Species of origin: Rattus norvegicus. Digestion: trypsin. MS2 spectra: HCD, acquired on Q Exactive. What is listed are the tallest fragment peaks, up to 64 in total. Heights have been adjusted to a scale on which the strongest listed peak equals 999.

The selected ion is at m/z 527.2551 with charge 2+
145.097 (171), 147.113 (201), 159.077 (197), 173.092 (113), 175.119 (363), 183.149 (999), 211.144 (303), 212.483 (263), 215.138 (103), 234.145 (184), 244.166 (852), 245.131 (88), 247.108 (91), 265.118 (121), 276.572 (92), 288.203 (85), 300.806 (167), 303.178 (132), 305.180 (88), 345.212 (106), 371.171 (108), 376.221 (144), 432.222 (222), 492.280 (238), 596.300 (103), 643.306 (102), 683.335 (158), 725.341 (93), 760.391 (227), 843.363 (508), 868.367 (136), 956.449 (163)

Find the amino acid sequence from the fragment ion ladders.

The precursor at m/z 527.2551 with charge 2+ has a neutral mass of 1052.496 Da.

y series, reading in from the C-terminus, initial value water plus a proton (19.018):
y1 147.113: +128.095 = K
y2 234.145: +87.032 = S
y3 305.180: +71.035 = A
y4 376.221: +71.041 = A
y6 596.300: +220.079 = maybe G + Y; order not shown
y7 683.335: +87.035 = S
y8 843.363: +160.028 = C(+57.02)
y9 956.449: +113.086 = L/I
Gap from the last y ion to MH+: 97.05 = P

b ions, from the N-terminus, starting at a proton (1.007):
b2 211.144: +210.137 = maybe L/I + P; order not shown
b3 371.171: +160.027 = C(+57.02)

Partial sequence: PLC[Carbamidomethyl]S<220.079>AASK. Leu and Ile weigh the same, so both are written L.

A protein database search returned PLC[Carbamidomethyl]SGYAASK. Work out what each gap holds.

220.079: GY, 220.085 by calculation
Peptide mass: 1052.496 Da (calculated).

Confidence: 0.99
Peak assignments:
  147.113 y1
  159.077 internal AS
  183.149 a2
  211.144 b2
  234.145 y2
  305.180 y3
  371.171 b3
  376.221 y4
  596.300 y6
  683.335 y7
  843.363 y8
  956.449 y9